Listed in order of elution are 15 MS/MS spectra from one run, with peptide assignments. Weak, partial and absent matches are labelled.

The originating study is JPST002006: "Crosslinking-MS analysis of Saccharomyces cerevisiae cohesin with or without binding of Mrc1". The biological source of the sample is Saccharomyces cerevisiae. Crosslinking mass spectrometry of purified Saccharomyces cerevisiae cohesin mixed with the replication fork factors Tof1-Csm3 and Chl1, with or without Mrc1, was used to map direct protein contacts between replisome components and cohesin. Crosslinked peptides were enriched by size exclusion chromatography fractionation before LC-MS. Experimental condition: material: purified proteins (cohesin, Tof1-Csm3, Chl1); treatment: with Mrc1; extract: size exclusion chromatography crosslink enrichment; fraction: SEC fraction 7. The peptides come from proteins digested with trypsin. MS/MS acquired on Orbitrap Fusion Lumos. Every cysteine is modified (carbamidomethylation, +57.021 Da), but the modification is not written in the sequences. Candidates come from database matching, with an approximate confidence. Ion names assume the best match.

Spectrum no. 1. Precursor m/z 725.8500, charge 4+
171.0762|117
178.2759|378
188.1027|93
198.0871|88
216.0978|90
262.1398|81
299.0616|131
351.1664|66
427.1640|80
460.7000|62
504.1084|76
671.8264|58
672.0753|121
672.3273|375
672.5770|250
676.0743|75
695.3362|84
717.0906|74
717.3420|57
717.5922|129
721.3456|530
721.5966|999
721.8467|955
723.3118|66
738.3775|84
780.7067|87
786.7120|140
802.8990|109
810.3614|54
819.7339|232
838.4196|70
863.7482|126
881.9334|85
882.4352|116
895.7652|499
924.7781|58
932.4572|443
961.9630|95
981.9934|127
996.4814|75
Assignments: y2 +DK (262.1398); y6 (695.3362); y7 +D (810.3614); y13++ (738.3775); y14++ +E (802.8990); y15++ +A (838.4196); y16++ +S (881.9334); y17++ +T (932.4572); y18++ +V (981.9934); y21+++ +EEH (786.7120); y22+++ +V (819.7339); y24+++ +PM (895.7652); y24++++ (672.0753); y25+++ +S (924.7781); b2 +QS (216.0978); b2-H2O (198.0871); b4-NH3 (427.1640); b8-H2O++ (460.7000); a2 (188.1027); prec-H2O++++ (721.3456); prec-NH3++++ (721.5966); int. PMVEEH (723.3118); y24++++ M+1 (672.3273); y24++++ M+2 (672.5770); prec-NH3++++ M+1 (721.8467); y16++ M+1 (882.4352)
Peptide matches:
  QSPMVEEHVTSAEERPIVADSFAQDK (almost certain, 99%)
Formula: C123H194N34O45S
Theoretical neutral mass: 2899.3658 Da
Protein's organism: Saccharomyces cerevisiae
Stretches of unproven order: P3-M4, E6-H8, E14-A19, S21-Q24, D25-K26

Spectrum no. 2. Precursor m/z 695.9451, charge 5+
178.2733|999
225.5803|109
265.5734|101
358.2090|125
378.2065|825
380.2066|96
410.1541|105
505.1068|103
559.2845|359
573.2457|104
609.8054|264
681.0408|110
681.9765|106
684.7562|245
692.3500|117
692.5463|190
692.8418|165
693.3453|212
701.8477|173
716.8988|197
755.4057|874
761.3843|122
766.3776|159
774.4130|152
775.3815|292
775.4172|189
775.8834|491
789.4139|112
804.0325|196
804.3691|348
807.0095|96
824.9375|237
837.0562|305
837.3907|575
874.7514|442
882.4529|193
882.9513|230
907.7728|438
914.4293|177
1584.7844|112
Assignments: y3 +PNK (358.2090); y5 +SN (559.2845); y7 +PV (755.4057); y7++ (378.2065); y14++ (716.8988); y15++ +D (774.4130); y16++ +T (824.9375); y17++ +D (882.4529); b10++ (609.8054); b12++ +PS (701.8477); b13++ +F (775.3815); b15++ +YD (914.4293); b17+++ +TD (681.9765); b21+++ (804.0325); b22+++ +V (837.0562); b23+++ +L (874.7514); b24+++ +V (907.7728); b12-H2O++ (692.8418); b13-H2O++ (766.3776); prec-H2O^5 (692.3500); prec-NH3^5 (692.5463); b12-H2O++ M+1 (693.3453); b13++ M+1 (775.8834); b21+++ M+1 (804.3691); b22+++ M+1 (837.3907); y17++ M+1 (882.9513)
Peptide matches:
  YVVVHRPHDDPSFYDTDASAHVLVPVSNPNK (highly likely, 90%)
Formula: C156H231N43O48
Theoretical neutral mass: 3474.6957 Da
Protein's organism: Saccharomyces cerevisiae
Stretches of unproven order: Y1-D10, P11-S12, A18-H21, P25-V26, S27-N28, P29-K31

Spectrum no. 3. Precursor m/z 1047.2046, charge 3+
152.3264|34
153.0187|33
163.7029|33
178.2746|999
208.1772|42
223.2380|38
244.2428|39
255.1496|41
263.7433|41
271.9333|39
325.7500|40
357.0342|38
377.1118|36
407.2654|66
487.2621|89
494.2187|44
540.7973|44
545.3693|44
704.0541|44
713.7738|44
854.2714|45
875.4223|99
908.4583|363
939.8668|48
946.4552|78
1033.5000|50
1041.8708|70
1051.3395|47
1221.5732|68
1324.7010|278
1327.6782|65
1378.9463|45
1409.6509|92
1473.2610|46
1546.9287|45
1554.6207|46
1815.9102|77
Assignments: y4 (487.2621); y8 (875.4223); y9 +A (946.4552); y10 +S (1033.5000); y12 +ST (1221.5732); y14 +ST (1409.6509); y18 (1815.9102); y18++ (908.4583); b12 (1324.7010); int. PPIV (407.2654)
Peptide matches:
  INPLFRPTDAAQPPIVSTSTSASATEPTNR (about even, 60%)

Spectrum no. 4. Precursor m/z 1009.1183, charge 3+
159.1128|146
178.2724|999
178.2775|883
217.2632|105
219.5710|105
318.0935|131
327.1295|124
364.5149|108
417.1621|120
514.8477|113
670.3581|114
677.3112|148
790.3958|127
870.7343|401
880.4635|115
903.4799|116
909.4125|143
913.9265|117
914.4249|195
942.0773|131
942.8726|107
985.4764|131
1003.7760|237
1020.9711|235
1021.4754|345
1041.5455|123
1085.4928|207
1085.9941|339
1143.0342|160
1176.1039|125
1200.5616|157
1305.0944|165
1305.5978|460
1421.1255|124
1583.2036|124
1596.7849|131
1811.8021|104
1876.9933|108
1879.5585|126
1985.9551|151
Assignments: y6 (677.3112); y7 +L (790.3958); y8 +L (903.4799); y14 (1596.7849); y16++ +DD (913.9265); y18++ +DV (1020.9711); y19++ +E (1085.4928); y23++ (1305.0944); b4 (417.1621); a2 (159.1128); y16++ M+1 (914.4249); y18++ M+1 (1021.4754); y19++ M+1 (1085.9941); y23++ M+1 (1305.5978)
Peptide matches:
  VSDDPDNLEDVDDEELNAHLLNEEASK (highly likely, 90%)
Formula: C124H193N33O55
Theoretical neutral mass: 3024.3320 Da
Protein's organism: Saccharomyces cerevisiae
Stretches of unproven order: V1-D4, P5-L8, D10-V11, E14-H19, N22-K27

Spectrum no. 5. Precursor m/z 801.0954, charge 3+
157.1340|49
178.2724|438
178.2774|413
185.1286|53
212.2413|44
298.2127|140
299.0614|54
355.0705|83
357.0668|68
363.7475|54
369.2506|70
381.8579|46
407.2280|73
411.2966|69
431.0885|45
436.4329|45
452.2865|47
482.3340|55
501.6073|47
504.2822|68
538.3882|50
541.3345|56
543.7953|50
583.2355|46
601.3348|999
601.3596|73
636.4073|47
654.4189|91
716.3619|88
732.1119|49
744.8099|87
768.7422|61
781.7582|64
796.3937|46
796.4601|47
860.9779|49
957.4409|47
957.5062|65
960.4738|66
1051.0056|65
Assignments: y3 +PYK (407.2280); y4 +P (504.2822); y5 +P (601.3348); y6 +D (716.3619); y8 +QI (957.5062); y18++ (960.4738); b2 +IA (185.1286); b3 +L (298.2127); b4 +L (411.2966); b5 +A (482.3340); b7 +TA (654.4189); b7-H2O (636.4073); a2 (157.1340); int. ALLA (369.2506)
Peptide matches:
  IALLATAIGGPDYTSQIDPPPYK (highly likely, 90%)
Formula: C111H173N25O34
Theoretical neutral mass: 2400.2577 Da
Protein's organism: Saccharomyces cerevisiae
Stretches of unproven order: I1-A2, T6-A7, I8-S15, Q16-I17, P21-K23

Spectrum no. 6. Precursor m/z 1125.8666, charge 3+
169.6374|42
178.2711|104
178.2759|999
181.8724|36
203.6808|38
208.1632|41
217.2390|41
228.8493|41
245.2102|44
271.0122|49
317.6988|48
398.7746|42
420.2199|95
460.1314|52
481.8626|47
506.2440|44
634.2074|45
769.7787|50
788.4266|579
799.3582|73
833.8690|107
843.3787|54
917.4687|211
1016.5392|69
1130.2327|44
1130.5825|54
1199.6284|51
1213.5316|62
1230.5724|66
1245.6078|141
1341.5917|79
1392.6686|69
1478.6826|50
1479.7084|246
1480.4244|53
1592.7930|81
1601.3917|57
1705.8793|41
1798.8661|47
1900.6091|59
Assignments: y4 (420.2199); y8 (788.4266); y9 +E (917.4687); y10 +V (1016.5392); y11 +N (1130.5825); y12 +D (1245.6078); y13 +F (1392.6686); y14 +S (1479.7084); y15 +I (1592.7930); b12 (1213.5316); b13 +Q (1341.5917)
Peptide matches:
  LPNVSSAGQDDEQQQSVISFDNVEPGTISTGR (highly likely, 90%)
Formula: C140H223N41O56
Theoretical neutral mass: 3374.5862 Da
Protein's organism: Saccharomyces cerevisiae
Stretches of unproven order: L1-E12, Q14-V17, P25-I28, S29-R32

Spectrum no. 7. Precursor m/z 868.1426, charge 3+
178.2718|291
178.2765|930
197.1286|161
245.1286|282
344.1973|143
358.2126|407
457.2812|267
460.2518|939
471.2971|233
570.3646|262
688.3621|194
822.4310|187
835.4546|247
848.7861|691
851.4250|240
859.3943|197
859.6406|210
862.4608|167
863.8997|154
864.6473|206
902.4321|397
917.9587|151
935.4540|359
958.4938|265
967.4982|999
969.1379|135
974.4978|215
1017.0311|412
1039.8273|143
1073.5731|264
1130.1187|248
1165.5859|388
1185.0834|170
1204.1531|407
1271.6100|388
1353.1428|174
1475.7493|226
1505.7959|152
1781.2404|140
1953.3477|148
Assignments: y4 (460.2518); y6 +LD (688.3621); y7 +Y (851.4250); y10 +SNL (1165.5859); y14 (1505.7959); y18++ (967.4982); y19++ +V (1017.0311); y20++ +I (1073.5731); y21++ +L (1130.1187); b2 +VP (197.1286); b3 +F (344.1973); b4 +L (457.2812); b5 +I (570.3646); y18-H2O++ (958.4938); prec-NH3+++ (862.4608); int. PF (245.1286); int. PFL (358.2126); int. PFLI (471.2971)
Peptide matches:
  VPFLIVPGHHGGIISNLYLDPTSR (highly likely, 90%)
Formula: C121H188N32O32
Theoretical neutral mass: 2601.4067 Da
Protein's organism: Saccharomyces cerevisiae
Stretches of unproven order: V1-P2, P7-H10, G11-I14, S15-L17, L19-D20, P21-R24

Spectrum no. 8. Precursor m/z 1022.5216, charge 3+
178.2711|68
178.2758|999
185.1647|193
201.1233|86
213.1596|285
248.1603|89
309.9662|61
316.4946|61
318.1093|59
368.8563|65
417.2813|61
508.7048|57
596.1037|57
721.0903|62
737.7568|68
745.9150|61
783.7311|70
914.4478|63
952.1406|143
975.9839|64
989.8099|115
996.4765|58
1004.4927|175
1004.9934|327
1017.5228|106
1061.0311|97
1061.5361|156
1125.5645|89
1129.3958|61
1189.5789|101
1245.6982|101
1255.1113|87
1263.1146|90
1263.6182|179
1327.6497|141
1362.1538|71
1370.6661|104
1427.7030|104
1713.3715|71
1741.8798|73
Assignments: y2 +TK (248.1603); y16++ (975.9839); y17++ +G (1004.4927); y18++ +L (1061.0311); y20++ +EQ (1189.5789); y21++ +F (1263.1146); y23++ +SQ (1370.6661); b2 +LV (213.1596); y23-NH3++ (1362.1538); a2 (185.1647); y17++ M+1 (1004.9934); y18++ M+1 (1061.5361); y21++ M+1 (1263.6182)
Peptide matches:
  LVLSQFEQLGDQENGYHIQQTYLITK (highly likely, 90%)
Formula: C138H213N35O44
Theoretical neutral mass: 3064.5506 Da
Protein's organism: Saccharomyces cerevisiae
Stretches of unproven order: L1-V2, S4-Q5, E7-Q8, D11-I24, T25-K26

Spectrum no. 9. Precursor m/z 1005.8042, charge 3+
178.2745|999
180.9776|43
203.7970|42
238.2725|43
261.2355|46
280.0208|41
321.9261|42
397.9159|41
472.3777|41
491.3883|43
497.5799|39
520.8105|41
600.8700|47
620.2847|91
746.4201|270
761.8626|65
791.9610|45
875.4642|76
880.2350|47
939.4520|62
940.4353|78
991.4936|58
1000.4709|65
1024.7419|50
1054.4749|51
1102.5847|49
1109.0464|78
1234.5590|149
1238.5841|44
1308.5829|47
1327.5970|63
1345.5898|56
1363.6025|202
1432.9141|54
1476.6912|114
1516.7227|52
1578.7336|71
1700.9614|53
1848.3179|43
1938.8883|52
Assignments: y7 (746.4201); y8 +E (875.4642); y11 +DED (1234.5590); y12 +E (1363.6025); y13 +I (1476.6912); b9 (939.4520); b13 (1238.5841); y12-H2O (1345.5898); b14-NH3 (1308.5829)
Peptide matches:
  NPNSNVELAGGNASLTIEDEDEPFNAGIK (highly likely, 90%)
Formula: C127H199N35O50
Theoretical neutral mass: 3014.4105 Da
Protein's organism: Saccharomyces cerevisiae
Stretches of unproven order: N1-A9, G10-A13, S14-T16, D19-D21, P23-K29

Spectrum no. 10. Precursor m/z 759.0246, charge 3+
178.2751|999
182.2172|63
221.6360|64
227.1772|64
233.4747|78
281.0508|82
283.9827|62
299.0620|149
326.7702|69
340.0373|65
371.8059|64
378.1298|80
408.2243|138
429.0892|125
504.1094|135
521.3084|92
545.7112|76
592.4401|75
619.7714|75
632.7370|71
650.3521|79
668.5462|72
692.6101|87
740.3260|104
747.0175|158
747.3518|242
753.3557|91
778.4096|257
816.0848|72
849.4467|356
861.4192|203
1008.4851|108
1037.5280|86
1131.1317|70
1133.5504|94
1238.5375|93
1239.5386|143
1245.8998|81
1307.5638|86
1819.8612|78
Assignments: y3 +NFK (408.2243); y4 +I (521.3084); y5 +E (650.3521); y6 +Q (778.4096); y7 +A (849.4467); y9 +ST (1037.5280); b7 (861.4192); b8 +F (1008.4851); b10 +DD (1238.5375); b11-H2O (1307.5638); prec-NH3+++ (753.3557); int. DFD (378.1298)
Peptide matches:
  IPIM[Oxidation]FQDFDDSTAQEINFK (highly likely, 90%)
Formula: C102H151N23O34S
Theoretical neutral mass: 2274.0515 Da
Protein's organism: Saccharomyces cerevisiae
Stretches of unproven order: I1-D7, S11-T12, N17-K19

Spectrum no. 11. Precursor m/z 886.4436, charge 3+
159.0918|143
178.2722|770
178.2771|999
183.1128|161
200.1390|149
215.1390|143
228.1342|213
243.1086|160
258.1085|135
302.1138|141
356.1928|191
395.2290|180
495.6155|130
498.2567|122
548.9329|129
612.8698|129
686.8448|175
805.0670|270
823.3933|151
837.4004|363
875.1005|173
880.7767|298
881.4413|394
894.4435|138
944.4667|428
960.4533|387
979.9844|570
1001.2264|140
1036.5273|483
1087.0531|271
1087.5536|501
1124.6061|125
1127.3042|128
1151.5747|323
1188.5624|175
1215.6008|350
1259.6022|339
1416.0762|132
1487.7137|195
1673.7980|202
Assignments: y3 +FTK (395.2290); y7 (823.3933); y8 +H (960.4533); y10 +DI (1188.5624); y11 +A (1259.6022); y12++ +L (686.8448); y13 +D (1487.7137); y14 +W (1673.7980); y14++ (837.4004); y16++ +TI (944.4667); y17++ +A (979.9844); y18++ +L (1036.5273); y19++ +T (1087.0531); y20++ +E (1151.5747); y21++ +Q (1215.6008); b2 +LN (228.1342); b3 +Q (356.1928); a2 (200.1390); prec-NH3+++ (880.7767); int. TL (215.1390); int. NQ (243.1086); int. QE (258.1085); int. WD (302.1138); immonium W (159.0918); y19++ M+1 (1087.5536)
Peptide matches:
  LNQETLATIWDLADIHNNAEFTK (almost certain, 99%)
Formula: C118H181N31O39
Theoretical neutral mass: 2656.3133 Da
Protein's organism: Saccharomyces cerevisiae
Stretches of unproven order: L1-N2, T8-I9, D14-I15, N17-E20, F21-K23

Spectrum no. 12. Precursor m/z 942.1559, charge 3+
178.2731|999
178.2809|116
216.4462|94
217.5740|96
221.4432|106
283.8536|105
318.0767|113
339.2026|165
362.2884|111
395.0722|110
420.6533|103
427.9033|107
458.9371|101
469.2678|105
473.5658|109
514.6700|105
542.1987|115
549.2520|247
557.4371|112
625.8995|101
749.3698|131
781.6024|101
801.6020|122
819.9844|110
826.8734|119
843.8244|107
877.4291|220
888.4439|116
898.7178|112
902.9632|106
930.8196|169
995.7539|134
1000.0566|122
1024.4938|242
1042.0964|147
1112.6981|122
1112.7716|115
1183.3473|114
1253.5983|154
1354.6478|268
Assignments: y5 (549.2520); y7 +TV (749.3698); y8 +Q (877.4291); y9 +F (1024.4938); y11 +TQ (1253.5983); y12 +T (1354.6478); y16-NH3++ (902.9632); b9-H2O (888.4439); int. PLQ (339.2026)
Peptide matches:
  EFGVLSSSVPLQLLTTQFQTVDGETK (about even, 60%)

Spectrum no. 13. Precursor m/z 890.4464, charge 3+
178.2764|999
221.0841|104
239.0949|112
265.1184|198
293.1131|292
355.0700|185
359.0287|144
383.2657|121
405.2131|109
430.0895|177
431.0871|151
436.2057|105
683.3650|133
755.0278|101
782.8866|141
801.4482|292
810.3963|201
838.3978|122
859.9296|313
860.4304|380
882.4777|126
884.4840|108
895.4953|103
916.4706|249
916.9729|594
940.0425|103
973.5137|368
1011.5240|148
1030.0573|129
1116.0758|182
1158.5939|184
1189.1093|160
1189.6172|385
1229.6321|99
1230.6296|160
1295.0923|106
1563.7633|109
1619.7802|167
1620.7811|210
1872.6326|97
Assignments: y7 (882.4777); y8 +E (1011.5240); y9 +F (1158.5939); y10 +A (1229.6321); y14 (1619.7802); y14++ (810.3963); y15++ +V (859.9296); y16++ +I (916.4706); y21++ (1189.1093); b2 +YE (293.1131); b7 (838.3978); a2 (265.1184); int. IIVG (383.2657); y15++ M+1 (860.4304); y21++ M+1 (1189.6172); y14 M+1 (1620.7811)
Peptide matches:
  YEFDGLIIVGGFEAFESLHQLER (highly likely, 90%)
Formula: C124H181N29O37
Theoretical neutral mass: 2668.3173 Da
Protein's organism: Saccharomyces cerevisiae
Stretches of unproven order: Y1-E2, F3-I7, G10-E13, S17-R23

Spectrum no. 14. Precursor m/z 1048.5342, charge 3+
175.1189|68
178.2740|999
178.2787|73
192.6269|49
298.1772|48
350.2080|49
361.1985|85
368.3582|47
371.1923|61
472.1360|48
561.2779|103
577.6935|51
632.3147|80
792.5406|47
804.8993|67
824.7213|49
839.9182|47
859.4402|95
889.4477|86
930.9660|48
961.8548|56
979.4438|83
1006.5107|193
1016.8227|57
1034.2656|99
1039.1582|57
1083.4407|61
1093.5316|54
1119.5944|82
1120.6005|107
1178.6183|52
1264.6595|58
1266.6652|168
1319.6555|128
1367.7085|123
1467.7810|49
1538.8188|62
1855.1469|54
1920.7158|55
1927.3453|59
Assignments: y1 +R (175.1189); y2 +W (361.1985); y4 +AE (561.2779); y5 +A (632.3147); y7 +NL (859.4402); y8 +F (1006.5107); y9 +I (1119.5944); y10 +F (1266.6652); y11 +T (1367.7085); b4 (371.1923); b18-NH3++ (930.9660); y9 M+1 (1120.6005)
Peptide matches:
  AIDAPIFHVNANDVEAVTFIFNLAAEWR (highly likely, 90%)
Formula: C146H215N37O41
Theoretical neutral mass: 3142.5876 Da
Protein's organism: Saccharomyces cerevisiae
Stretches of unproven order: A1-A4, P5-V17, N22-L23, A25-E26

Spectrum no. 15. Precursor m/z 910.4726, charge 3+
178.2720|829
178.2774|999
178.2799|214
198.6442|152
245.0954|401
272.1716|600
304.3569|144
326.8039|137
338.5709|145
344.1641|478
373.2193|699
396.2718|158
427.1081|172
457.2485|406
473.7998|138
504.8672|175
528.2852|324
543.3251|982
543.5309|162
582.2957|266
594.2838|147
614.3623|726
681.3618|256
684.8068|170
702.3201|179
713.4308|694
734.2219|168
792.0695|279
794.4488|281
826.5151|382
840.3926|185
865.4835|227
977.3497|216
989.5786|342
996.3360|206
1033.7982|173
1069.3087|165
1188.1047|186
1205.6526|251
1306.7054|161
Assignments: y2 +PR (272.1716); y3 +T (373.2193); y5 +GL (543.3251); y6 +A (614.3623); y7 +V (713.4308); y8 +L (826.5151); y9 +Y (989.5786); y11 +DT (1205.6526); y12 +T (1306.7054); b5 (582.2957); b6 +V (681.3618); b7 +L (794.4488); b8 +A (865.4835); y22-NH3++ (1188.1047); int. PM[Oxidation] (245.0954); int. PM[Oxidation]V (344.1641); int. LPM[Oxidation]V (457.2485); int. PM[Oxidation]VLA (528.2852)
Peptide matches:
  [Gln->pyro-Glu]-QLLPM[Oxidation]VLASIDENTDTYLVAGLTPR (almost certain, 99%)
Formula: C121H197N29O40S
Theoretical neutral mass: 2728.3993 Da
Protein's organism: Saccharomyces cerevisiae
Stretches of unproven order: Q1-M5, S9-N13, D15-T16, G21-L22, P24-R25